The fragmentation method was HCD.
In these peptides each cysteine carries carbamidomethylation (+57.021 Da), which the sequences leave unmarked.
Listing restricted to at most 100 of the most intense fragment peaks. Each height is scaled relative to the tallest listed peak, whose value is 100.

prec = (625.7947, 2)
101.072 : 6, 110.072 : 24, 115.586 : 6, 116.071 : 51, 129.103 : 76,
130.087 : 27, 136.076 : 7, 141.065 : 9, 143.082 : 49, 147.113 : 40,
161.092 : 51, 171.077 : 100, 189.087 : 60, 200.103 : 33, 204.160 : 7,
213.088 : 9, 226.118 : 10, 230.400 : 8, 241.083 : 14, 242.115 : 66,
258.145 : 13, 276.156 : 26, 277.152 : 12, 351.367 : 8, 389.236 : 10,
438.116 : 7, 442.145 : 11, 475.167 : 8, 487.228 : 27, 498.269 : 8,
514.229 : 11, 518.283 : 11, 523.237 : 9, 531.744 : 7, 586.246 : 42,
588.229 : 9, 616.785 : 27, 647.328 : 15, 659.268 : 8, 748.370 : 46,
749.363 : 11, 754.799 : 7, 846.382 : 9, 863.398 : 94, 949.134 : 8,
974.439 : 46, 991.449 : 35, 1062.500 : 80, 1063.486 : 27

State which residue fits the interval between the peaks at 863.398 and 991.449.
The step is 128.051; glutamine (Q) has residue mass 128.059 and matches it.

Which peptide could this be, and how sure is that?
#1 STAQDTEELEK (0.99)

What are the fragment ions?
101.072 (immonium Q), 129.103 (y1-H2O), 130.087 (y1-NH3), 147.113 (y1), 161.092 (a2), 171.077 (b2-H2O), 189.087 (b2), 200.103 (int. AQ), 242.115 (b3-H2O), 258.145 (y2-H2O), 276.156 (y2), 389.236 (y3), 475.167 (int. DTEE), 487.228 (y8-H2O^2), 518.283 (y4), 523.237 (y9-NH3^2), 531.744 (y9^2), 586.246 (b6-H2O), 616.785 (parent-H2O^2), 647.328 (y5), 748.370 (y6), 846.382 (y7-NH3), 863.398 (y7), 974.439 (y8-NH3), 991.449 (y8), 1062.500 (y9)

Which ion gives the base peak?
The annotation at m/z 171.077 is b2-H2O, which stands for the first 2 residues (ST), charge 1+ after loss of water.

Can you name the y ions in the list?
y1, y2, y3, y4, y5, y6, y7, y8 and y9.

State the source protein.
Protein LYRIC (MTDH, Q86UE4), residues 457 to 467.